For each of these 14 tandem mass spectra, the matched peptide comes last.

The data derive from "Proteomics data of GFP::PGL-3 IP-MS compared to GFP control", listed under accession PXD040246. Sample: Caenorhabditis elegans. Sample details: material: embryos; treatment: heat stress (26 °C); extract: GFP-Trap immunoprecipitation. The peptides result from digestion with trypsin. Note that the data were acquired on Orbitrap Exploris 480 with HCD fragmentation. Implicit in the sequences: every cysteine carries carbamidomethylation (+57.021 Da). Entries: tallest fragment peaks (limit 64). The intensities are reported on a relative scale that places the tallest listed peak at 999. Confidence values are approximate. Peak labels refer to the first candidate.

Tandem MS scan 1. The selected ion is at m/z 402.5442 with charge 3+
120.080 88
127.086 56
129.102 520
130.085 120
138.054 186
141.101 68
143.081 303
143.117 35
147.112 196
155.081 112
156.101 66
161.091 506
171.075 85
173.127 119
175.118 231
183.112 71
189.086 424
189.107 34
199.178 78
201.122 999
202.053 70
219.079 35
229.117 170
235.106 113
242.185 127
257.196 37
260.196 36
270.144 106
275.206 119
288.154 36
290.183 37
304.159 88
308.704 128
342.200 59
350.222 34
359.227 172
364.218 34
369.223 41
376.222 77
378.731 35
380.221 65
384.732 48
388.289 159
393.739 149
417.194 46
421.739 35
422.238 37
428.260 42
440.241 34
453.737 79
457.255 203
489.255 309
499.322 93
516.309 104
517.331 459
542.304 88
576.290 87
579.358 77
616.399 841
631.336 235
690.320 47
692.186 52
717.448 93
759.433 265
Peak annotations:
y1 +R: 175.118
y2 +E: 304.159
y4 +IV: 516.309
y5 +D: 631.336
y6 +K: 759.433
y6²⁺: 380.221
y7²⁺ +M[Oxidation]: 453.737
y8²⁺ +A: 489.255
b2 +DI: 229.117
y7-CH4SO²⁺: 421.739
y8-CH4SO²⁺: 457.255
a2: 201.122
int. IVE: 342.200
y7-CH4SO²⁺ M+1: 422.238
Best hit: DIAM[Oxidation]KDIVER (0.99)
Share of listed intensity explained: 30%
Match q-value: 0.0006
Species: Caenorhabditis elegans
Observed mass: 1204.611 Da
Stretches of unproven order: D1-I2, I7-V8

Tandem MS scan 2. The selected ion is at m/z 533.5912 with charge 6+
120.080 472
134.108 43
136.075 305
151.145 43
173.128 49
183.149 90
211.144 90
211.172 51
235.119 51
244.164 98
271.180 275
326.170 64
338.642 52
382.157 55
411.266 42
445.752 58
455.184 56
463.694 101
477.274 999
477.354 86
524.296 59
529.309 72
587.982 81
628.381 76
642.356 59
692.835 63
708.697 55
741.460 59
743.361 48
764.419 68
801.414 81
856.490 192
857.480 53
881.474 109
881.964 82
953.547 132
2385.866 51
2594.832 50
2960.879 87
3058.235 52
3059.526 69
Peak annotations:
y4²⁺: 271.180
y7²⁺ +HPD: 445.752
y10²⁺ +FFV: 642.356
y12²⁺ +ML: 764.419
y14²⁺ +PH: 881.474
y14³⁺: 587.982
y18³⁺: 708.697
y26: 3059.526
b6²⁺: 338.642
b7²⁺ +S: 382.157
b8²⁺ +Y: 463.694
b8-NH3²⁺: 455.184
int. PDL: 326.170
imm. F: 120.080
imm. Y: 136.075
Best hit: HQHTDGSYFGTGFPHMLFFVHPDLRPR (0.90)
Share of listed intensity explained: 40%
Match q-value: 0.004
Species: Caenorhabditis elegans
Observed mass: 3195.504 Da
Stretches of unproven order: Q2-G6, G10-F13, P14-H15, M16-L17, F18-V20, H21-D23, L24-R27

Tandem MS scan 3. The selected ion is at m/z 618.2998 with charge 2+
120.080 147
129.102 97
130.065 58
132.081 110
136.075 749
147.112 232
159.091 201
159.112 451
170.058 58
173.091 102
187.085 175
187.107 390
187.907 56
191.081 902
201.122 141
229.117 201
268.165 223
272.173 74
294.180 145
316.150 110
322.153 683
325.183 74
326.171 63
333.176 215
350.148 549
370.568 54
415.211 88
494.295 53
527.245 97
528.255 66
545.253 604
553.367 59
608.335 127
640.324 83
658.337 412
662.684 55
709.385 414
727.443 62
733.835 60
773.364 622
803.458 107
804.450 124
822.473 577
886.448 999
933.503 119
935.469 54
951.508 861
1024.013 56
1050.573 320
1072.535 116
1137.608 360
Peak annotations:
y1 +K: 147.112
y3 +GE: 333.176
y5 +PD: 545.253
y6 +L: 658.337
y7 +D: 773.364
y8 +L: 886.448
y9 +W: 1072.535
b2 +YW: 350.148
y1-H2O: 129.102
y3-NH3: 316.150
y5-H2O: 527.245
y6-H2O: 640.324
y9-NH3²⁺: 528.255
a2: 322.153
int. LD-CO: 201.122
int. LD: 229.117
int. DLP: 326.171
imm. Y: 136.075
imm. W: 159.091
Best hit: YWLDLPDGEK (0.99)
Share of listed intensity explained: 49%
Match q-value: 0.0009
Species: Caenorhabditis elegans
Observed mass: 1234.585 Da
Stretches of unproven order: P6-D7, G8-E9

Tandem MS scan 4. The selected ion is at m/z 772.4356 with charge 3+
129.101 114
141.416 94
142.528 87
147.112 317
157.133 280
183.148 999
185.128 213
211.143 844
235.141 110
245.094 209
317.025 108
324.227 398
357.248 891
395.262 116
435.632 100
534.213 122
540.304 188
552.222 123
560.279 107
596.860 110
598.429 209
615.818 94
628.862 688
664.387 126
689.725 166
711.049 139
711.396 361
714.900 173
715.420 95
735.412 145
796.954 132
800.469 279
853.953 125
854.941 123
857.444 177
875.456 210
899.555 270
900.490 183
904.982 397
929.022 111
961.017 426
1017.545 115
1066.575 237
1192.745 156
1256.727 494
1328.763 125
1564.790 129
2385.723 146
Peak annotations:
y1 +K: 147.112
y3 +PL: 357.248
y5 +KI: 598.429
y8 +VSD: 899.555
y11 +PM[Oxidation]I: 1256.727
y11²⁺: 628.862
y12²⁺ +A: 664.387
y13²⁺ +T: 714.900
y15²⁺ +DY: 853.953
y17²⁺ +LT: 961.017
y18²⁺ +I: 1017.545
b2 +IA: 185.128
b4 +PI: 395.262
y1-H2O: 129.101
y17-CH4SO²⁺: 929.022
a2: 157.133
int. PIL: 324.227
int. PILTD: 540.304
Best hit: IAPILTDYTAPM[Oxidation]IVSDKIPLK (0.99)
Share of listed intensity explained: 45%
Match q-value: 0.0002
Species: Caenorhabditis elegans
Observed mass: 2314.285 Da
Stretches of unproven order: I1-A2, L5-T6, D7-Y8, P11-I13, V14-D16, K17-I18, P19-L20

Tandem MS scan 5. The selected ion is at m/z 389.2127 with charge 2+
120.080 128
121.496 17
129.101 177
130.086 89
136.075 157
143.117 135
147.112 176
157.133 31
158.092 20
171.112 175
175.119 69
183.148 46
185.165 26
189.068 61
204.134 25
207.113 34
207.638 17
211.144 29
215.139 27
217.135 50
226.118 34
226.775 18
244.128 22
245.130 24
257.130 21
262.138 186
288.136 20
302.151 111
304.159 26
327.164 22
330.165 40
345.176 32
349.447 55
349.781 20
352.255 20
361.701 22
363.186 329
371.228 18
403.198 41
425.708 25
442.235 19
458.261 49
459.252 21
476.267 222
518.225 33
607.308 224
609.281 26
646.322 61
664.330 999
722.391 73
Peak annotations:
y1 +K: 147.112
y2 +D: 262.138
y3 +T: 363.186
y4 +L: 476.267
y5 +M: 607.308
y5²⁺: 304.159
y6 +G: 664.330
b2 +LG: 171.112
b3 +M: 302.151
y1-H2O: 129.101
y1-NH3: 130.086
y2-H2O: 244.128
y3-H2O: 345.176
y4-H2O: 458.261
y6-H2O: 646.322
a2: 143.117
int. GM: 189.068
int. LT: 215.139
int. ML-CO: 217.135
int. ML: 245.130
int. LTD: 330.165
int. GMLT: 403.198
Best hit: LGMLTDK (0.99)
Share of listed intensity explained: 76%
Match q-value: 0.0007
Species: Caenorhabditis elegans
Observed mass: 776.411 Da
Stretches of unproven order: none

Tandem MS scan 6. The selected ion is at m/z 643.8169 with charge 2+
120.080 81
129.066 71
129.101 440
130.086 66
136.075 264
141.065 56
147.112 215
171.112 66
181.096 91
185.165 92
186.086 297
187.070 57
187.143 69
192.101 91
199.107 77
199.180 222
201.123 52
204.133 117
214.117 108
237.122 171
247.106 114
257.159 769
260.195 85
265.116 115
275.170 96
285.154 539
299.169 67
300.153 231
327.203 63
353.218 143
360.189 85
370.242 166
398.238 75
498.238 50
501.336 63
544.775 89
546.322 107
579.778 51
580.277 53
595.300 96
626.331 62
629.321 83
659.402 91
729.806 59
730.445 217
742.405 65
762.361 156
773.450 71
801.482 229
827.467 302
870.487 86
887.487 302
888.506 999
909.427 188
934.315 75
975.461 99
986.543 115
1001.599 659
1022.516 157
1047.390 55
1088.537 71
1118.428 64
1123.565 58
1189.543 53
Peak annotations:
y1 +K: 147.112
y2 +G: 204.133
y7: 762.361
y8 +F: 909.427
y9 +L: 1022.516
y10 +T: 1123.565
b2 +YT: 265.116
y1-H2O: 129.101
y1-NH3: 130.086
b2-H2O: 247.106
b3-H2O: 360.189
a2: 237.122
imm. F: 120.080
imm. Y: 136.075
Best hit: YTLFNDESIGK (0.99)
Share of listed intensity explained: 22%
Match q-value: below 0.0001
Species: Caenorhabditis elegans
Observed mass: 1285.619 Da
Stretches of unproven order: N5-I9

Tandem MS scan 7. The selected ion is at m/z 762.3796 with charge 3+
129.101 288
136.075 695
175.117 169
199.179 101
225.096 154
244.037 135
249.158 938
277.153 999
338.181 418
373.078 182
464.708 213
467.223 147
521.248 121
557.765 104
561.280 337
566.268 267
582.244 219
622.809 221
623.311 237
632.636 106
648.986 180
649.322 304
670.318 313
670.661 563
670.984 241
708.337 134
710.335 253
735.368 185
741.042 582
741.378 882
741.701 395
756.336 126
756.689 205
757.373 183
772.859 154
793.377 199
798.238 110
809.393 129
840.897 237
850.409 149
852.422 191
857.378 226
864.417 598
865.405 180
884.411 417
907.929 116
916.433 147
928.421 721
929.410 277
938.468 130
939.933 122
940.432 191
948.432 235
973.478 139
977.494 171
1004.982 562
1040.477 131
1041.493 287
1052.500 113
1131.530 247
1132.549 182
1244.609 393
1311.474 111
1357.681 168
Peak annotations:
y1 +R: 175.117
y2 +Y: 338.181
y3 +E: 467.223
y4 +D: 582.244
y5 +K: 710.335
y6 +M[Oxidation]: 857.378
y7 +A: 928.421
y7²⁺: 464.708
y8 +I: 1041.493
y8²⁺: 521.248
y14²⁺: 840.897
y15²⁺ +S: 884.411
y16²⁺ +Q: 948.432
y17²⁺ +L: 1004.982
b2 +YL: 277.153
b10: 1131.530
b10²⁺: 566.268
b11 +L: 1244.609
b11²⁺: 622.809
b12 +I: 1357.681
b15²⁺ +AM[Oxidation]K: 852.422
y6-CH4SO: 793.377
y7-CH4SO: 864.417
y8-CH4SO: 977.494
y16-NH3²⁺: 939.933
y18-H2O²⁺: 1052.500
b10-NH3²⁺: 557.765
a2: 249.158
parent-CH4SO³⁺: 741.042
parent-NH3³⁺: 756.689
int. SH: 225.096
imm. Y: 136.075
b11²⁺ M+1: 623.311
parent-CH4SO³⁺ M+1: 741.378
y16-NH3²⁺ M+1: 940.432
Best hit: YLLQSHSTSNLIAM[Oxidation]KDEYR (0.99)
Share of listed intensity explained: 68%
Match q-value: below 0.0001
Species: Caenorhabditis elegans
Observed mass: 2284.117 Da
Stretches of unproven order: Y1-L2, H6-N10

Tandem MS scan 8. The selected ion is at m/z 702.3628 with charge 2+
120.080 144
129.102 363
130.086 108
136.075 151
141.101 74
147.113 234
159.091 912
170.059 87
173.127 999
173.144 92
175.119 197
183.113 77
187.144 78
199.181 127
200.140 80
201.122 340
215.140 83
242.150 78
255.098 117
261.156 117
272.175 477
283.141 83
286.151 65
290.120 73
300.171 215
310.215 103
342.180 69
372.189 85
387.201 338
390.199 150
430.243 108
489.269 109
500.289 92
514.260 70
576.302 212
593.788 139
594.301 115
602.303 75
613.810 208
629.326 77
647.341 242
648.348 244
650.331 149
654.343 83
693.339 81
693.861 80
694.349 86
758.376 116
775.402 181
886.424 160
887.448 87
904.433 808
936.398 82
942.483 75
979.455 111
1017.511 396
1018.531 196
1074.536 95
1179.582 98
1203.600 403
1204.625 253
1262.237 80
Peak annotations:
y1 +K: 147.113
y2 +N: 261.156
y3 +E: 390.199
y4 +V: 489.269
y5 +S: 576.302
y6 +A: 647.341
y7 +Q: 775.402
y8 +E: 904.433
y9 +I: 1017.511
y10 +W: 1203.600
y10²⁺: 602.303
b2 +TV: 201.122
b3 +W: 387.201
b4 +I: 500.289
b5 +E: 629.326
y1-H2O: 129.102
y1-NH3: 130.086
y3-H2O: 372.189
y7-NH3: 758.376
y8-H2O: 886.424
y10-NH3²⁺: 593.788
b2-H2O: 183.113
a2: 173.127
parent-NH3²⁺: 693.861
int. WI-CO: 272.175
int. WI: 300.171
imm. W: 159.091
Best hit: TVWIEQASVENK (0.99)
Share of listed intensity explained: 66%
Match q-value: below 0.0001
Species: Caenorhabditis elegans
Observed mass: 1402.711 Da
Stretches of unproven order: T1-V2

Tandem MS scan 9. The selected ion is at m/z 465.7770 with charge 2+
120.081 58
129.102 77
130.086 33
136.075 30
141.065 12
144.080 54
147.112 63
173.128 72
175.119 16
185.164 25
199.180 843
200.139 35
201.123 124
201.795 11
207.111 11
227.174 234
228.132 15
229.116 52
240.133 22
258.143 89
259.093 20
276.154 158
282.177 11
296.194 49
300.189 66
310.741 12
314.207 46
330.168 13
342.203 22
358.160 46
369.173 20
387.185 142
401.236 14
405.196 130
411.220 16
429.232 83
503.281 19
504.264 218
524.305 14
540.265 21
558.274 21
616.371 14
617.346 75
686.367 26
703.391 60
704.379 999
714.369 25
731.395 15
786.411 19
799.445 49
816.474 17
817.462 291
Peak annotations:
y1 +K: 147.112
y2 +E: 276.154
y3 +E: 405.196
y4 +V: 504.264
y5 +I: 617.346
y6 +S: 704.379
y7 +L: 817.462
b2 +IL: 227.174
b3 +S: 314.207
y1-H2O: 129.102
y1-NH3: 130.086
y2-H2O: 258.143
y3-H2O: 387.185
y6-H2O: 686.367
y7-H2O: 799.445
b3-H2O: 296.194
a2: 199.180
int. LS-CO: 173.128
int. LS: 201.123
int. VE: 229.116
int. EE: 259.093
int. SIV: 300.189
int. IVE: 342.203
int. VEE: 358.160
int. SIVE: 429.232
Best hit: ILSIVEEK (0.99)
Share of listed intensity explained: 87%
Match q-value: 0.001
Species: Caenorhabditis elegans
Observed mass: 929.539 Da
Stretches of unproven order: none

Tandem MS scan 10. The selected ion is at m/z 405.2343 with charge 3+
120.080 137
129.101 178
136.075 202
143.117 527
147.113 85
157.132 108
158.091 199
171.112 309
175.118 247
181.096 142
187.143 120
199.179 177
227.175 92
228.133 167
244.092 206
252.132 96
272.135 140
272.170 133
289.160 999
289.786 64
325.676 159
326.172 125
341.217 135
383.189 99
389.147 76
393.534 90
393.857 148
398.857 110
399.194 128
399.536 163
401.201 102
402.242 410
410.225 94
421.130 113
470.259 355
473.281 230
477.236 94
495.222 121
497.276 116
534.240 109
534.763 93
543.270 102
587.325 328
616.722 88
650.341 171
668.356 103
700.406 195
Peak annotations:
y1 +R: 175.118
y3 +GG: 289.160
y4 +I: 402.242
y5 +A: 473.281
y6 +N: 587.325
y7 +L: 700.406
b2 +AV: 171.112
b4 +ET: 401.201
y1-NH3: 158.091
y3-NH3: 272.135
b4-H2O: 383.189
a2: 143.117
int. IL-CO: 199.179
int. IL: 227.175
int. LN: 228.133
int. ILN: 341.217
Best hit: AVETILNAIGGR (0.99)
Share of listed intensity explained: 52%
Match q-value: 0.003
Species: Caenorhabditis elegans
Observed mass: 1212.681 Da
Stretches of unproven order: A1-V2, E3-T4

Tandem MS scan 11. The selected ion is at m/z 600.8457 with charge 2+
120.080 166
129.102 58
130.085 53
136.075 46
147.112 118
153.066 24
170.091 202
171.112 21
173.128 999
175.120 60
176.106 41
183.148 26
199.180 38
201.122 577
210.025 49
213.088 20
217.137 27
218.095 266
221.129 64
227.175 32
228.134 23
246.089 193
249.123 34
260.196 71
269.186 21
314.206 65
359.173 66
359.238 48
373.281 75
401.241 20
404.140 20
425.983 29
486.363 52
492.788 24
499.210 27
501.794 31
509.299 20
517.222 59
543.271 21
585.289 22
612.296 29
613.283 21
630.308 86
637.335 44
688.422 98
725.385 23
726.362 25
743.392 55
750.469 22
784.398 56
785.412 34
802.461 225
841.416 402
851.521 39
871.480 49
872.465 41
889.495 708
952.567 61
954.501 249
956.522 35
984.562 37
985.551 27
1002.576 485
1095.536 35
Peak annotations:
y1 +K: 147.112
y2 +I: 260.196
y3 +I: 373.281
y6 +LYT: 750.469
y7 +T: 851.521
y8 +T: 952.567
b2 +FT: 249.123
y1-H2O: 129.102
y1-NH3: 130.085
a2: 221.129
imm. F: 120.080
imm. Y: 136.075
Best hit: FTTTLYTIIK (0.90)
Share of listed intensity explained: 12%
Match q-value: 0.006
Species: Caenorhabditis elegans
Observed mass: 1199.677 Da
Stretches of unproven order: F1-T2, L5-T7

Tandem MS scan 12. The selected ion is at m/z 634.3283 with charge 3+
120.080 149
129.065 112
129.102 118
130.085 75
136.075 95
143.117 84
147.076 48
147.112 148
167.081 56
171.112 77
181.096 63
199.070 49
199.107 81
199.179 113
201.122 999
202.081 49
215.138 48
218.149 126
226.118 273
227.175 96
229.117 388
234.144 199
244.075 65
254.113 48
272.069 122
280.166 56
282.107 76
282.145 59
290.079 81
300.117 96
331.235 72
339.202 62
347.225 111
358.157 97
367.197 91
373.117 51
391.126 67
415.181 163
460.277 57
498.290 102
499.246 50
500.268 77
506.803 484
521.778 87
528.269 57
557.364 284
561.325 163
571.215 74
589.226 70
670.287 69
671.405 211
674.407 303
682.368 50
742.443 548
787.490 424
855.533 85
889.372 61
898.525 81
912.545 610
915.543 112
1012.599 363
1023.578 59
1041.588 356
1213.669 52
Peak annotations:
y1 +K: 147.112
y2 +A: 218.149
y3 +I: 331.235
y4 +E: 460.277
y5 +T: 561.325
y6 +L: 674.407
y7 +L: 787.490
y8 +Q: 915.543
y9 +P: 1012.599
y9²⁺: 506.803
y11 +SN: 1213.669
b2 +EC: 290.079
b3 +T: 391.126
b5 +PT: 589.226
b8 +VSN: 889.372
y1-H2O: 129.102
y1-NH3: 130.085
y2-NH3: 201.122
y8-NH3: 898.525
y9-NH3²⁺: 498.290
b2-H2O: 272.069
b3-H2O: 373.117
b5-H2O: 571.215
b6-H2O: 670.287
int. TP-CO: 171.112
int. TP-H2O: 181.096
int. TP: 199.107
int. LL-CO: 199.179
int. SN: 202.081
int. LT: 215.138
int. PQ: 226.118
int. LL: 227.175
int. PQL: 339.202
int. PTVSN: 499.246
Best hit: ECTPTVSNPQLLTEIAK (0.99)
Share of listed intensity explained: 54%
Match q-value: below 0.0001
Species: Caenorhabditis elegans
Observed mass: 1899.963 Da
Stretches of unproven order: E1-C2, P4-T5, S7-N8

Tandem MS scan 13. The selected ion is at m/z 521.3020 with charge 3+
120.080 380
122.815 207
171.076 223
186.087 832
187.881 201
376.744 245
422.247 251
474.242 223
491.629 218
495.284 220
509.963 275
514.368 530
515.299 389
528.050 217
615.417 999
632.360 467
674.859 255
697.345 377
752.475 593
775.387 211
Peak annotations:
y4: 514.368
y5 +T: 615.417
y6 +H: 752.475
y6²⁺: 376.744
y10²⁺: 632.360
b2 +AN: 186.087
b6: 697.345
b8²⁺ +IH: 474.242
parent-H2O³⁺: 515.299
imm. F: 120.080
Best hit: ANLHNFIHTLIIR (0.99)
Share of listed intensity explained: 69%
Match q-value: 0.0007
Species: Caenorhabditis elegans
Observed mass: 1560.884 Da
Stretches of unproven order: A1-N2, H4-F6, L10-R13

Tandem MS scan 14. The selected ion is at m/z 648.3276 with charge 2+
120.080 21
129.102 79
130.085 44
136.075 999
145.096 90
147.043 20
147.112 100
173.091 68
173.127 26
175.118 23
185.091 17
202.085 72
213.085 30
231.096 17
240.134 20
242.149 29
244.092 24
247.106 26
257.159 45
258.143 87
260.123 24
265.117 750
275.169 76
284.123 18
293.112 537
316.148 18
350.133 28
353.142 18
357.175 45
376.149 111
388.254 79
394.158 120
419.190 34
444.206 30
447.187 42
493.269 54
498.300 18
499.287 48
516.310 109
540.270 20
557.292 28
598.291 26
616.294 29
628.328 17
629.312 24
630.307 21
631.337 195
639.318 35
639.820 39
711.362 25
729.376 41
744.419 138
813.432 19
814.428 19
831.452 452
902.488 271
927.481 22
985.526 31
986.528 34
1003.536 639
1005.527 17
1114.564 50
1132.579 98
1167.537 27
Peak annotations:
y1 +K: 147.112
y2 +Q: 275.169
y3 +L: 388.254
y4 +Q: 516.310
y5 +D: 631.337
y6 +L: 744.419
y7 +S: 831.452
y8 +A: 902.488
y9 +T: 1003.536
y10 +E: 1132.579
b2 +YE: 293.112
b3 +T: 394.158
y1-H2O: 129.102
y1-NH3: 130.085
y2-H2O: 257.159
y2-NH3: 258.143
y4-H2O: 498.300
y4-NH3: 499.287
y7-NH3: 814.428
y9-H2O: 985.526
y9-H2O²⁺: 493.269
y10-H2O: 1114.564
b3-H2O: 376.149
b4-H2O: 447.187
a2: 265.117
parent-H2O²⁺: 639.318
int. TA-CO: 145.096
int. TA: 173.091
int. ET-H2O: 213.085
int. ET: 231.096
int. QL: 242.149
int. DQ: 244.092
int. TAS: 260.123
int. SLD: 316.148
int. LDQ: 357.175
int. SLDQ: 444.206
imm. Y: 136.075
parent-H2O²⁺ M+1: 639.820
y9-H2O M+1: 986.528
Best hit: YETASLDQLQK (0.99)
Share of listed intensity explained: 90%
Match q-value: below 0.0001
Species: Caenorhabditis elegans
Observed mass: 1294.641 Da
Stretches of unproven order: none